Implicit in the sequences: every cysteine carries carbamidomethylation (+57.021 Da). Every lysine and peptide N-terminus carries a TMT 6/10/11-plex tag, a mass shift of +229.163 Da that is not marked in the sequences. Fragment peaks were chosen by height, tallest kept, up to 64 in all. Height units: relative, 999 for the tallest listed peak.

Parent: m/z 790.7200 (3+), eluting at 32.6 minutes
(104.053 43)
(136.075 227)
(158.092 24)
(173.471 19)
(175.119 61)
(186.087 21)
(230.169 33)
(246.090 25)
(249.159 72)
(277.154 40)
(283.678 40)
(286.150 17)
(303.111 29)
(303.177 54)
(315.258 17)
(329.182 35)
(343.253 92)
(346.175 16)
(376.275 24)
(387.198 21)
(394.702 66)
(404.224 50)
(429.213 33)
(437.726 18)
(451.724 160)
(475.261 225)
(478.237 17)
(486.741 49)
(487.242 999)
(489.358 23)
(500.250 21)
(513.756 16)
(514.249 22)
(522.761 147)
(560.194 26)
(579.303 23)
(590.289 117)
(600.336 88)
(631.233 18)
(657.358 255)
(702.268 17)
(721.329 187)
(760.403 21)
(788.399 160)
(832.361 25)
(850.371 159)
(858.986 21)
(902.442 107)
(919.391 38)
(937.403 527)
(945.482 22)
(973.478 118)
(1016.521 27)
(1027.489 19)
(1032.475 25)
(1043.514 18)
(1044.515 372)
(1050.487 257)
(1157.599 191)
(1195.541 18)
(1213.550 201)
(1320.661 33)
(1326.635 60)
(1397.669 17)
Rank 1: LPCGMNAALYLSEMDATGAR (very strong)
Formula: C97[13C]4H165N26[15N]O32S3
Calculated mass: 2369.1381 Da
Precursor mass error: +0.0 ppm
Intensity explained: 70%
Bonds covered: 17 of 19
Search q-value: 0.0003
Order taken from the database: P2-C3, G18-A19
Labelled peaks:
| m/z | ion |
|---|---|
| 175.119 | y1 |
| 303.177 | y3 |
| 404.224 | y4 |
| 475.261 | y5 |
| 590.289 | y6 |
| 721.329 | y7 |
| 850.371 | y8 |
| 937.403 | y9 |
| 1050.487 | y10 |
| 1213.550 | y11 |
| 1326.635 | y12 |
| 1397.669 | y13 |
| 343.253 | b1 |
| 600.336 | b3 |
| 657.358 | b4 |
| 788.399 | b5 |
| 902.442 | b6 |
| 973.478 | b7 |
| 1044.515 | b8 |
| 1157.599 | b9 |
| 1320.661 | b10 |
| 158.092 | y1-NH3 |
| 286.150 | y3-NH3 |
| 387.198 | y4-NH3 |
| 832.361 | y8-H2O |
| 919.391 | y9-H2O |
| 1032.475 | y10-H2O |
| 1195.541 | y11-H2O |
| 1027.489 | b8-NH3 |
| 315.258 | a1 |
| 760.403 | a5 |
| 945.482 | a7 |
| 1016.521 | a8 |
| 186.087 | int NA |
| 246.090 | int MN |
| 249.159 | int LY-CO |
| 277.154 | int LY |
| 303.111 | int GMN |
| 560.194 | int PCGMN |
| 631.233 | int PCGMNA |
| 104.053 | Imm-M |
| 136.075 | Imm-Y |
| 230.169 | cleaved tag |

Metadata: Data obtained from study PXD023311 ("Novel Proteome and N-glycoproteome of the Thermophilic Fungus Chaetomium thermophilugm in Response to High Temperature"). Sample source (organism): Thermochaetoides thermophila. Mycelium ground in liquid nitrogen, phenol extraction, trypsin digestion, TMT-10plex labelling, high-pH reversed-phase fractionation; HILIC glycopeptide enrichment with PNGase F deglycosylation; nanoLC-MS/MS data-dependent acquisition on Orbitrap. Recorded for this sample: strain: CGMCC 3.17990; material: mycelium; medium: CCM medium; time: 3 days growth; temperature: 30, 50 and 55 °C mixed in one TMT set; fraction: 11. The digesting enzyme was trypsin. Instrument: Q Exactive Plus; fragmentation: HCD.